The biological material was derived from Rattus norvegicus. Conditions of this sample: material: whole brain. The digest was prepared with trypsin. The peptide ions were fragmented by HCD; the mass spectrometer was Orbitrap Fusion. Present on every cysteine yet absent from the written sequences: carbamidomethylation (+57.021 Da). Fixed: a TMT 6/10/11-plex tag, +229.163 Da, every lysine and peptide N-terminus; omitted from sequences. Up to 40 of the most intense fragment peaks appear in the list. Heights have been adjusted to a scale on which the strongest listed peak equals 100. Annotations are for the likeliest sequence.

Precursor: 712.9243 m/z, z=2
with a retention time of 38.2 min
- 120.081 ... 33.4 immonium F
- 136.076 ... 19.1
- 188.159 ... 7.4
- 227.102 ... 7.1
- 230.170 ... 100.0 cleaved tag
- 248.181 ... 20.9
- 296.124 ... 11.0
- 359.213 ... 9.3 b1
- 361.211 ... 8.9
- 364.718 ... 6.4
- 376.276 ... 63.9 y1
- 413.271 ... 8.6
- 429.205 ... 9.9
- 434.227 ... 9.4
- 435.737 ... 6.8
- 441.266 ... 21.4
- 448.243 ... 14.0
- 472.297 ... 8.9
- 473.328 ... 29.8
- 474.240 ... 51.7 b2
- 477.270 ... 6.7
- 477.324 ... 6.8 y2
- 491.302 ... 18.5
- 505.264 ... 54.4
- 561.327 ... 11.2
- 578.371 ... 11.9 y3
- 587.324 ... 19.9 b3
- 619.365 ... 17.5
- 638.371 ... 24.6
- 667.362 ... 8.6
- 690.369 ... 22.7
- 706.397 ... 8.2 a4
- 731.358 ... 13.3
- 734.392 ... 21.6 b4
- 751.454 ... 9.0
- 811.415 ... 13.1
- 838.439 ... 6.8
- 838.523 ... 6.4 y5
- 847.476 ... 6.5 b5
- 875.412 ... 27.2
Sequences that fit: {"EDIFLTTK": 0.50, "EDIFITTK": 0.50}
Mass alone cannot separate the I and L versions.
Probably co-isolated: M(ox)GAPESGM(ox)AEYLFDK, charge 3, m/z 712.69; its peaks: b2 (434.227) | y2 (491.302) | b3 (505.264) | y3 (638.371) | b5 (731.358) | y4 (751.454) | b7 (875.412)